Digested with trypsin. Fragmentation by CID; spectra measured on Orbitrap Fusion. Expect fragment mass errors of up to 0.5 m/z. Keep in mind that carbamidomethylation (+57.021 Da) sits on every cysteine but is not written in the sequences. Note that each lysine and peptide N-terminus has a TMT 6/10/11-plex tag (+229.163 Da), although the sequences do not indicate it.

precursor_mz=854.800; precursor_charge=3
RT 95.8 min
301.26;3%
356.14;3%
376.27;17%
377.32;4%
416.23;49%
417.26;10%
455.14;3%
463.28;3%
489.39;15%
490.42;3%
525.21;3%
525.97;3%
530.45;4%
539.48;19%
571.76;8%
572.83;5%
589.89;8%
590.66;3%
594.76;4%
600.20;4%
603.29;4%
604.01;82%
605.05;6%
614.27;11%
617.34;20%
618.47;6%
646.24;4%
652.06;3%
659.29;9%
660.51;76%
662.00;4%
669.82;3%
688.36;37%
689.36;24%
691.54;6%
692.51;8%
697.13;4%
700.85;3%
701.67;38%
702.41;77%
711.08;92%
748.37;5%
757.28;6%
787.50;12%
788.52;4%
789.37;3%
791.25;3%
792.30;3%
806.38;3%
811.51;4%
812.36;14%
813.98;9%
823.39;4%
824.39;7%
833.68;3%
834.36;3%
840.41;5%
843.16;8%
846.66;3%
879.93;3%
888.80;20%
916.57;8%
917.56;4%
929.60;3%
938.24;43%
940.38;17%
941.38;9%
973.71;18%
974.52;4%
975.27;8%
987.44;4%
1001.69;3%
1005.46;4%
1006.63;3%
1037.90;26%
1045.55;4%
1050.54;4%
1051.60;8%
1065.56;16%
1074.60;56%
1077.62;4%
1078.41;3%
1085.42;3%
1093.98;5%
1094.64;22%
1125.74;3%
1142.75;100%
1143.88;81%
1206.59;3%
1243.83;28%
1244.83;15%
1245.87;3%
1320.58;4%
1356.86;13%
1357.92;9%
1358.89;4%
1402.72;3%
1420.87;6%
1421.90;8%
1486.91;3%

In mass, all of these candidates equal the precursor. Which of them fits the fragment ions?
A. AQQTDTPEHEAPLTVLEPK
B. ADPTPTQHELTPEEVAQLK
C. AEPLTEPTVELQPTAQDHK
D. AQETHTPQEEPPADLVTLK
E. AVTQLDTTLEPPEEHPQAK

Answer: B, ADPTPTQHELTPEEVAQLK. Matched b and y fragment ions: 6 for A, 30 for B, 5 for C, 14 for D and 4 for E.

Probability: 99%
Interpreted peaks:
mz,ion
376.27,y1
489.39,y2
617.34,y3
688.36,y4
787.50,y5
916.57,y6
1045.55,y7
1142.75,y8
1243.83,y9
1356.86,y10
301.26,b1
416.23,b2
614.27,b4
812.36,b6
940.38,b7
1077.62,b8
539.48,b8 2+
1206.59,b9
604.01,b9 2+
660.51,b10 2+
1420.87,b11
711.08,b11 2+
888.80,b14 2+
938.24,b15 2+
973.71,b16 2+
1037.90,b17 2+
1093.98,b18 2+
1402.72,b11-H2O
1065.56,y17-NH3 2+ or y17-H2O 2+
377.32,y1 iso1
417.26,b2 iso1
490.42,y2 iso1
618.47,y3 iso1
788.52,y5 iso1
917.56,y6 iso1
941.38,b7 iso1
1143.88,y8 iso1
1244.83,y9 iso1
1357.92,y10 iso1